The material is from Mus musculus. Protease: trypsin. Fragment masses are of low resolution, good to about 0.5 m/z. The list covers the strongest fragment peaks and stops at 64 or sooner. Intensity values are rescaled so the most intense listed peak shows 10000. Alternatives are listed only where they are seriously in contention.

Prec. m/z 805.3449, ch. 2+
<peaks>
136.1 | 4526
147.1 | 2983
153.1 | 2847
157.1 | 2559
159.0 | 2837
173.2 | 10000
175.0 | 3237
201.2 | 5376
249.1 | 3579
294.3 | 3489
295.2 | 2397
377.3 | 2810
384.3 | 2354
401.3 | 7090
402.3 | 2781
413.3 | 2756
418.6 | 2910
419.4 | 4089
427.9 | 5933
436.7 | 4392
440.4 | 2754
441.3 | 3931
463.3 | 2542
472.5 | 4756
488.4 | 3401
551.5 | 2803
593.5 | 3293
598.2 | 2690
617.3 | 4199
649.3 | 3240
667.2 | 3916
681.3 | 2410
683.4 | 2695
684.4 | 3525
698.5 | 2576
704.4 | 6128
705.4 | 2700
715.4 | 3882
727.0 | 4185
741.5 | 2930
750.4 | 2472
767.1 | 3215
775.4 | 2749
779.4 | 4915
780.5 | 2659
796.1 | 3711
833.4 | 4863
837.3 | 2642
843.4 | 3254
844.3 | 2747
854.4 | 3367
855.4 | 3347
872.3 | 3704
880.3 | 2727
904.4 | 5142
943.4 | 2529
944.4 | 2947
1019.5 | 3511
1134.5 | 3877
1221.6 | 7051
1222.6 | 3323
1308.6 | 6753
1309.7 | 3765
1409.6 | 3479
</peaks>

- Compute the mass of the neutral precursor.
  Neutral mass = 2 × (m/z − 1.00728) = 1608.675 Da.

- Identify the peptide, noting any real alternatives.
  * SLTSSDDAESSEPER, 99%

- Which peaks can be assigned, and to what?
  173.2 a2 | 401.3 y3 | 1221.6 y11 | 1308.6 y12 | 704.4 y6 | 201.2 b2 | 904.4 y8 | 833.4 y7 | 617.3 y5 | 1134.5 y10 | 1309.7 y12 13C | 796.1 p-H2O(2+) | 1019.5 y9 | 1409.6 y13 | 1222.6 y11 13C | 175.0 y1 | 157.1 y1-H2O | 384.3 y3-NH3

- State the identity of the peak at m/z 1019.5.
  Ion: y9. m/z: 1019.5. Corresponds to the last 9 residues (DAESSEPER), charge 1+.

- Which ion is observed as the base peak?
  The identity of the m/z 173.2 peak is a2: the first 2 residues (SL), charge 1+, minus CO.

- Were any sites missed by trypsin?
  Count: 0.

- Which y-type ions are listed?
  y1, y3, y5, y6, y7, y8, y9, y10, y11, y12 and y13.